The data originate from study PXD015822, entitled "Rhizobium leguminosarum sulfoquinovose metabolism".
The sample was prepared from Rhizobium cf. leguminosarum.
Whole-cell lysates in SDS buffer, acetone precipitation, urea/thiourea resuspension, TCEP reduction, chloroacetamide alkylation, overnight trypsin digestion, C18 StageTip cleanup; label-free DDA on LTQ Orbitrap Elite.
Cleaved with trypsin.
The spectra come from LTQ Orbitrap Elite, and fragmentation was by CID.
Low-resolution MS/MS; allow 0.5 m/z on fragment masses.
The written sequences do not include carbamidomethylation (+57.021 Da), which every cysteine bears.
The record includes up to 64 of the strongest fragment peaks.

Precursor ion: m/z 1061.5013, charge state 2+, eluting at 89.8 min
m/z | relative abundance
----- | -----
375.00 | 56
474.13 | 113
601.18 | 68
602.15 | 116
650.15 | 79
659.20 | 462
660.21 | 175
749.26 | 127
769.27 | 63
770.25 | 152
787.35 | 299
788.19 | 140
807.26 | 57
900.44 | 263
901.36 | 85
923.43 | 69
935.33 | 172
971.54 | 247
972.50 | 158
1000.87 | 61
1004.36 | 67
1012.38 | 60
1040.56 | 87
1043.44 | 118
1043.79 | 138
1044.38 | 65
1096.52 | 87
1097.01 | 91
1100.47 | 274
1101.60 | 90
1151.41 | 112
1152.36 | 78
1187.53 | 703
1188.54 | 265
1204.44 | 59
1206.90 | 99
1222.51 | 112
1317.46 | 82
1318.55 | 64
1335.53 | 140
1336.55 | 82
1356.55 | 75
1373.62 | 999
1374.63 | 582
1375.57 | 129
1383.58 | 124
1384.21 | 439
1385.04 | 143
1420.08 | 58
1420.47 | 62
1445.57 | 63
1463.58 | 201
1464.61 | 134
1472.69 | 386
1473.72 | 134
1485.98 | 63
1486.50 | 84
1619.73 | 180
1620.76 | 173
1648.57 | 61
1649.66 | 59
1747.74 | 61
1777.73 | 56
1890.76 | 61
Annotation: 375.00 (b3), 474.13 (y4), 602.15 (y5), 650.15 (b6), 659.20 (y6), 660.21 (y6 iso1), 749.26 (b7), 769.27 (y7-H2O), 770.25 (y7-NH3), 787.35 (y7), 788.19 (y7 iso1), 900.44 (y8), 901.36 (y8 iso1), 935.33 (b8), 971.54 (y9), 972.50 (y9 iso1), 1004.36 (b9-H2O), 1100.47 (y10), 1101.60 (y10 iso1), 1151.41 (b10), 1152.36 (b10 iso1), 1187.53 (y11), 1188.54 (y11 iso1), 1204.44 (b11-H2O), 1222.51 (b11), 1317.46 (b12-H2O), 1335.53 (b12), 1336.55 (b12 iso1), 1356.55 (y12-NH3), 1373.62 (y12), 1374.63 (y12 iso1), 1445.57 (b13-H2O), 1463.58 (b13), 1464.61 (b13 iso1), 1472.69 (y13), 1473.72 (y13 iso1), 1619.73 (y14), 1620.76 (y14 iso1), 1648.57 (b15), 1649.66 (b15 iso1), 1747.74 (y16), 1777.73 (b16), 1890.76 (b17)
Top hit: MQDGAFVWSEALQGQELGR
Match confidence: 99%
Mods: none | Molecular formula: C92H140N26O30S | Theoretical neutral mass: 2120.9949 Da | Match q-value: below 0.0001 | Neutral mass: 2120.988 Da